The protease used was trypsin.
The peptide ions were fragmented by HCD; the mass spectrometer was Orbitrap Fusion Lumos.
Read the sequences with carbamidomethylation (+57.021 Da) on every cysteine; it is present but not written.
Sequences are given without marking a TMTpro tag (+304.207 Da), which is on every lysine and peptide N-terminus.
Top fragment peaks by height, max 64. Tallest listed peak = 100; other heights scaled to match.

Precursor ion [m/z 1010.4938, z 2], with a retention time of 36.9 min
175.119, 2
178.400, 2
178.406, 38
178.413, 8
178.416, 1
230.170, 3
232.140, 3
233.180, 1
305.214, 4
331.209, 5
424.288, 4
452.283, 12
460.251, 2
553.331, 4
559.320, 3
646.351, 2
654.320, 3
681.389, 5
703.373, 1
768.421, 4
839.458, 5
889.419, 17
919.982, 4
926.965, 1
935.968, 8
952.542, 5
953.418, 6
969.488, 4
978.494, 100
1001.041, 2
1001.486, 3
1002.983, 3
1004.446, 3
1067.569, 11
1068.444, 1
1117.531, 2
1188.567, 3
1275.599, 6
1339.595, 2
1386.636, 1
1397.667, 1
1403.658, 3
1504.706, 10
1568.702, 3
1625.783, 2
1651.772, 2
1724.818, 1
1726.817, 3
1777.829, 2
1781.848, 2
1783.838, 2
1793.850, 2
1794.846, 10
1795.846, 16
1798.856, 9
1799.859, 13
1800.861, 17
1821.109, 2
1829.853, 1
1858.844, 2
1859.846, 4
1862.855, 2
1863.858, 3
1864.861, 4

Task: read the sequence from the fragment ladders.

Precursor record: m/z 1010.4938 | charge 2+ | neutral mass 2018.973 Da.

The y-ion series, read from the C-terminus, with a start of 19.018 (water plus a proton):
y1 175.119: +156.101 = R
y2 232.140: +57.021 = G
y3 331.209: +99.069 = V
y4 460.251: +129.042 = E
y5 559.320: +99.069 = V
y6 646.351: +87.031 = S
y8 953.418: +307.067 = a gap that could be C(+57.02) + M(+15.99)
y9 1068.444: +115.026 = D
y(n) 1339.595: +271.151 = an unresolved gap
y(n) 1568.702: +229.107 = a gap that could be Q + T
Gap from the last y ion to MH+: 451.28 = F with the terminal +304.21

Here is the b series, read from the N-terminus and starting from a proton (1.007):
b1 452.283: +451.276 = F with the terminal +304.21
b2 553.331: +101.048 = T
b3 681.389: +128.058 = Q
b4 768.421: +87.032 = S
b5 839.458: +71.037 = A
b6 952.542: +113.084 = L/I
b7 1067.569: +115.027 = D

That gives FTQSALD(307.067 Da)SVEVGR; these steps do not settle the rest. Mass does not tell L from I, so L stands for either.

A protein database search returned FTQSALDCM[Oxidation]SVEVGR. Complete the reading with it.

307.067 Da is C[Carbamidomethyl]M[Oxidation], whose residues add up to 307.066.
Peptide mass: 2018.973 Da (calculated).

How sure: 99%
What each peak is: 175.119 (y1); 232.140 (y2); 331.209 (y3); 460.251 (y4); 559.320 (y5); 646.351 (y6); 953.418 (y8); 1068.444 (y9); 1339.595 (y12); 1568.702 (y14); 452.283 (b1); 553.331 (b2); 681.389 (b3); 768.421 (b4); 839.458 (b5); 952.542 (b6); 1067.569 (b7); 889.419 (y8-CH4SO); 1004.446 (y9-CH4SO); 1117.531 (y10-CH4SO); 1188.567 (y11-CH4SO); 1275.599 (y12-CH4SO); 1403.658 (y13-CH4SO); 1504.706 (y14-CH4SO); 1397.667 (b10-CH4SO); 1625.783 (b12-CH4SO); 424.288 (a1); 978.494 (precursor-CH4SO²⁺); 1001.486 (precursor-H2O²⁺); 305.214 (whole tag)